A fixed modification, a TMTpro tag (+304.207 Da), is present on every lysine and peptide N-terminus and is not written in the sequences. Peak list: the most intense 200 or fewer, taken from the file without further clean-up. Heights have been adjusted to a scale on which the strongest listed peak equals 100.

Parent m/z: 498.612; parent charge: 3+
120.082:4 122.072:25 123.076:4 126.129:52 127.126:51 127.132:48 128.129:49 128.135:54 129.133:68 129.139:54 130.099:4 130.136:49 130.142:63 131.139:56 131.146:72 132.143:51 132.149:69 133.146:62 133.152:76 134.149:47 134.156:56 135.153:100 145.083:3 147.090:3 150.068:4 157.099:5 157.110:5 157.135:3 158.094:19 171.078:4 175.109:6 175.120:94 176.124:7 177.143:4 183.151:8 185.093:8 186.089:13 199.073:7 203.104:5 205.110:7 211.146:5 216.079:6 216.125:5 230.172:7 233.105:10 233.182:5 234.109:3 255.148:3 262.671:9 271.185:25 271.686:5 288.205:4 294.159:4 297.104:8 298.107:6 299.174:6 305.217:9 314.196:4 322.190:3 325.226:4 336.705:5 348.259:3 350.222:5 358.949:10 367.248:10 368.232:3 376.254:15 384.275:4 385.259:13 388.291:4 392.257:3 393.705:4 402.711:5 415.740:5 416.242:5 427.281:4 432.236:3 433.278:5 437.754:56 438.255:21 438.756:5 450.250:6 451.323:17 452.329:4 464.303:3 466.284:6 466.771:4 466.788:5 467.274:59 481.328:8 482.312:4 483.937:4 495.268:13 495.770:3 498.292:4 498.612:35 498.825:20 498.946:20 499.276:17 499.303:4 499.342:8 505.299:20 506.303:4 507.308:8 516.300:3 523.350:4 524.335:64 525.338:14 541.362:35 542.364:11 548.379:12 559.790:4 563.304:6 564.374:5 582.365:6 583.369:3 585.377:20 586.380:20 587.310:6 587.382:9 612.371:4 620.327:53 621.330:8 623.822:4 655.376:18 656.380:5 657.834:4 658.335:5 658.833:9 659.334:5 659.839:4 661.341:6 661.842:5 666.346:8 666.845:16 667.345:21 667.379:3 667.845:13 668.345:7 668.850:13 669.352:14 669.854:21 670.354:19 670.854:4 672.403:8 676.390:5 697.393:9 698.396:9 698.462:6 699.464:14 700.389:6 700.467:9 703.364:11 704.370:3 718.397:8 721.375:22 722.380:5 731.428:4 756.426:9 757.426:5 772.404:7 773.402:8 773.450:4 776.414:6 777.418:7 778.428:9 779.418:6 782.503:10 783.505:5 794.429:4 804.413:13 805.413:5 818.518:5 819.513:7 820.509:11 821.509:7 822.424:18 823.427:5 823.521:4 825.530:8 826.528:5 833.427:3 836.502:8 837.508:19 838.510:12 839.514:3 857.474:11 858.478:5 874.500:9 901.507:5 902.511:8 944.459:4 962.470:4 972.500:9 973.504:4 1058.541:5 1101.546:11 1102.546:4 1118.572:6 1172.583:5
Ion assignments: 126.129 [tag reporter] | 127.126 [tag reporter] | 127.132 [tag reporter] | 128.129 [tag reporter] | 128.135 [tag reporter] | 129.133 [tag reporter] | 129.139 [tag reporter] | 130.136 [tag reporter] | 130.142 [tag reporter] | 131.139 [tag reporter] | 131.146 [tag reporter] | 132.143 [tag reporter] | 132.149 [tag reporter] | 133.146 [tag reporter] | 133.152 [tag reporter] | 134.149 [tag reporter] | 134.156 [tag reporter] | 135.153 [tag reporter] | 157.110 [y1-H2O] | 158.094 [y1-NH3] | 175.109 [int TT-CO] | 175.120 [y1] | 176.124 [y1 M+1] | 183.151 [int PI-CO] | 185.093 [int TT-H2O] | 203.104 [int TT] | 211.146 [int PI] | 262.671 [y4-NH3++] | 271.185 [y4++] | 271.686 [y4++ M+1] | 305.217 [cleaved tag] | 314.196 [y2-NH3] | 336.705 [y5++] | 348.259 [a1] | 367.248 [int PIR] | 376.254 [b1] | 427.281 [y3-NH3] | 437.754 [y7++] | 438.255 [y7++ M+1] | 438.756 [y7++ M+2] | 495.268 [y8++] | 495.770 [y8++ M+1] | 498.292 [int MPIR] | 498.612 [parent+++] | 498.946 [parent+++ M+1] | 499.276 [parent+++ M+2] | 505.299 [b2] | 506.303 [b2 M+1] | 523.350 [y4-H2O] | 524.335 [y4-NH3] | 525.338 [y4-NH3 M+1] | 541.362 [y4] | 542.364 [y4 M+1] | 559.790 [y9++] | 620.327 [b3] | 621.330 [b3 M+1] | 655.376 [y5-NH3] | 656.380 [y5-NH3 M+1] | 672.403 [y5] | 703.364 [b4-H2O] | 704.370 [b4-H2O M+1] | 721.375 [b4] | 722.380 [b4 M+1] | 756.426 [y6-NH3] | 757.426 [y6-NH3 M+1] | 773.450 [y6] | 794.429 [a5] | 804.413 [b5-H2O] | 805.413 [b5-H2O M+1] | 822.424 [b5] | 823.427 [b5 M+1] | 857.474 [y7-NH3] | 858.478 [y7-NH3 M+1] | 874.500 [y7] | 972.500 [y8-NH3] | 973.504 [y8-NH3 M+1] | 1101.546 [y9-NH3] | 1102.546 [y9-NH3 M+1] | 1118.572 [y9]
Sequences that fit:
1. AEDTTMPIRR	99%
PTMs: only the fixed ones
Theoretical neutral mass: 1492.7993 Da
Matched intensity: 67%
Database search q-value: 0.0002
Taxon: Mus musculus
Observed mass: 1492.814 Da

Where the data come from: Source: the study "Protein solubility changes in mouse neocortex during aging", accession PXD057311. This one is from Mus musculus. The study examines how protein solubility changes in mouse neocortex during aging, profiling the insoluble proteome (insolubilome) as a readout of proteostasis. Neocortex tissue fractions from mice of different ages were labelled with 18-plex TMT, pooled and fractionated, so every run contains all conditions. Experimental condition: run type: fraction series; material: neocortex; fraction: basic pH fraction 42. Digest: trypsin. Spectra were recorded on Orbitrap Exploris 480 using HCD fragmentation.